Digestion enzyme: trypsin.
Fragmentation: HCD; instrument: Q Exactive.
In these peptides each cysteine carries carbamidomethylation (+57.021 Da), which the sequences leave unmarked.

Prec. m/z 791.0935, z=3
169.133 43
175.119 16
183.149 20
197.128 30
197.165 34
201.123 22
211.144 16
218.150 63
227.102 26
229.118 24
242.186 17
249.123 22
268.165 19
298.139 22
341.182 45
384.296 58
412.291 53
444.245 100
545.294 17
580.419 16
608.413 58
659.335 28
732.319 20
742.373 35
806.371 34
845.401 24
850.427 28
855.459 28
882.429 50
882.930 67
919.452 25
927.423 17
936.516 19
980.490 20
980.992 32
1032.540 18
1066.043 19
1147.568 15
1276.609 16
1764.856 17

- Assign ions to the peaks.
  218.150: y(2), 444.245: y(4), 545.294: y(5), 659.335: y(6), 806.371: y(7), 919.452: y(8), 1032.540: y(9), 1147.568: y(10), 1276.609: y(11), 882.429: y(15)(2+), 980.490: y(17)(2+), 242.186: b(2), 412.291: b(4), 608.413: b(6), 201.123: y(2)-NH3, 742.373: y(7)-CH4SO, 855.459: y(8)-CH4SO, 850.427: y(15)-CH4SO(2+), 384.296: a(4), 580.419: a(6), 169.133: int(PV-CO), 183.149: int(LP-CO), 197.128: int(PV), 211.144: int(LP), 227.102: int(PE), 229.118: int(DL), 268.165: int(GLP), 298.139: int(PEA), 341.182: int(PDK), 732.319: int(PDKFED), 882.930: y(15)(2+) M+1, 980.992: y(17)(2+) M+1

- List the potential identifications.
  KLGLPVPDKFEDLLM[Oxidation]NTPEAK, 0.99